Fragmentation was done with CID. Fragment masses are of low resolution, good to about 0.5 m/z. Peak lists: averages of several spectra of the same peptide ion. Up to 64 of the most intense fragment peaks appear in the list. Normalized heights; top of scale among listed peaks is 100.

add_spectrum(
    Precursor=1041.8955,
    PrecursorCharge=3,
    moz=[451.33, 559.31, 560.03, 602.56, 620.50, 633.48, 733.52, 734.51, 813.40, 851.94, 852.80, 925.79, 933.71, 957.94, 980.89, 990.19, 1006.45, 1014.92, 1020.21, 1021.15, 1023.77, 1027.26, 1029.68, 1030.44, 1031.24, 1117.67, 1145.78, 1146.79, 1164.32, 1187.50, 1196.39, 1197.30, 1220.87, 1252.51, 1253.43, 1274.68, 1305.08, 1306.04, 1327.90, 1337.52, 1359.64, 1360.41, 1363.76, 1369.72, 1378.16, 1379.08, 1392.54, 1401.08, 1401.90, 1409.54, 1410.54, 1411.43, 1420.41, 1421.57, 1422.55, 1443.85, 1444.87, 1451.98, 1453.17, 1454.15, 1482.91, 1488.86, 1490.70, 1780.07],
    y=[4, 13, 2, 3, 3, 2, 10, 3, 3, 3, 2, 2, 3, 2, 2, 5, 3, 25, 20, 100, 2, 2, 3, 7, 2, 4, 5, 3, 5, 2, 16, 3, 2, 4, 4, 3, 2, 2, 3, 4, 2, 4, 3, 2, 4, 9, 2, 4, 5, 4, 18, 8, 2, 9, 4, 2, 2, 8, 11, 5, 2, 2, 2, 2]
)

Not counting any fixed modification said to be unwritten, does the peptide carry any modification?
Yes, report an iTRAQ 8-plex tag on the N-terminus, oxidation on M10, an iTRAQ 8-plex tag on K18 and an iTRAQ 8-plex tag on K19.

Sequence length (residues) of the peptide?
It contains 19 residues.

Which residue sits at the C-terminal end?
It is lysine (K).

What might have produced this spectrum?
1) [iTRAQ8plex]-TTILPAEDEM[Oxidation]PEIMDSFK[iTRAQ8plex]K[iTRAQ8plex], 99%

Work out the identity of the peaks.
{"y1": 451.33, "y4++": 559.31, "b3": 620.50, "b4": 733.52, "b4 iso1": 734.51, "y9++": 851.94, "y11++": 990.19, "y4": 1117.67, "y15++": 1196.39, "y16++": 1252.51, "b9": 1274.68, "y18++": 1359.64, "y6": 1363.76, "b10": 1421.57, "b10 iso1": 1422.55}